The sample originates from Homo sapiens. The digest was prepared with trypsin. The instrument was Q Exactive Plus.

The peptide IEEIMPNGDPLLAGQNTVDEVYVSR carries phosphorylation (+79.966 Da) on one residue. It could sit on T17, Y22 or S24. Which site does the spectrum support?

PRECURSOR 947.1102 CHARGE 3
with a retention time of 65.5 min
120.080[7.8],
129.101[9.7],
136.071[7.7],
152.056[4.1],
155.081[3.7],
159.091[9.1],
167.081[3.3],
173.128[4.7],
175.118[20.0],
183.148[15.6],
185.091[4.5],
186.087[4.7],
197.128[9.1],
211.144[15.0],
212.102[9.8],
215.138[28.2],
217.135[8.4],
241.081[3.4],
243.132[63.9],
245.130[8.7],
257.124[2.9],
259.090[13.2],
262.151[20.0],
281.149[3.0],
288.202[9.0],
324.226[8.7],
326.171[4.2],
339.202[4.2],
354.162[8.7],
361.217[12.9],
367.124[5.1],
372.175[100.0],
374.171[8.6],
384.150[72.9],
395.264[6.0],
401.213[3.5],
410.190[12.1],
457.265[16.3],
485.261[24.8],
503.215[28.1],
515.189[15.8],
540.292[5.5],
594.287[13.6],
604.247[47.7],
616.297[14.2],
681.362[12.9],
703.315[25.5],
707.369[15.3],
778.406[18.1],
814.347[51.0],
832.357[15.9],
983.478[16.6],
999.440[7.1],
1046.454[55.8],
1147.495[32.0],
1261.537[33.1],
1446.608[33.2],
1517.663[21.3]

The ion evidence from y2 at 262.151 and y3 at 361.217 matches a modified Y22 and not a modification on S24. The modification must be on Y22, not on T17, to fit y4 at 604.247, y5 at 703.315 and y8 at 1046.454. site: Y22 | peptide: IEEIMPNGDPLLAGQNTVDEVY(+79.97)VSR.

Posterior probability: 0.99
Assignments: 372.175 = b3 | 384.150 = internal-PNGD | 243.132 = b2 | 1046.454 = y8 | 814.347 = y6-H2O | 604.247 = y4 | 1446.608 = y12 | 1261.537 = y10 | 1147.495 = y9 | 215.138 = a2 | 503.215 = internal-EEIM | 703.315 = y5 | 485.261 = b4 | 1517.663 = y13 | 175.118 = y1 | 262.151 = y2 | 457.265 = a4 | 832.357 = y6 | 183.148 = internal-PL-CO | 211.144 = internal-PL | 616.297 = b5 | 594.287 = internal-PNGDPL | 259.090 = internal-EE | 361.217 = y3 | 212.102 = internal-PN | 324.226 = internal-PLL | 245.130 = internal-IM | 354.162 = b3-H2O | 374.171 = internal-EIM | 217.135 = internal-IM-CO | 999.440 = b9 | 395.264 = internal-PLLA | 186.087 = internal-GQ | 326.171 = internal-DPL | 241.081 = internal-EE-H2O | 257.124 = internal-AGQ